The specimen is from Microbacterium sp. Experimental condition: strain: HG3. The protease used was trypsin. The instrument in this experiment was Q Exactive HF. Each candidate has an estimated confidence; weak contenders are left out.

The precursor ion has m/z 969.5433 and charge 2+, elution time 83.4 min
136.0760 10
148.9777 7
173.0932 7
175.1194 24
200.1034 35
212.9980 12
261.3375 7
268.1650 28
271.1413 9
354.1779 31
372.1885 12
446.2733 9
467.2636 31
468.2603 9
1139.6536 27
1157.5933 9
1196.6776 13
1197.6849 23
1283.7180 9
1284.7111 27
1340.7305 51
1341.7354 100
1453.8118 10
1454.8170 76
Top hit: AQATIIGSGPNGLAAAVSLAR, near certain, 99%
Mass error: +1.4 ppm; Matched intensity: 46%; Cleavages seen: 10 of 20
Fragment ions:
mz,ion
173.0932,int AT
175.1194,y1
200.1034,b2
271.1413,b3
354.1779,b4-H2O
372.1885,b4
446.2733,y4
467.2636,b5-H2O
1139.6536,y12
1196.6776,y13
1283.7180,y14
1340.7305,y15
1453.8118,y16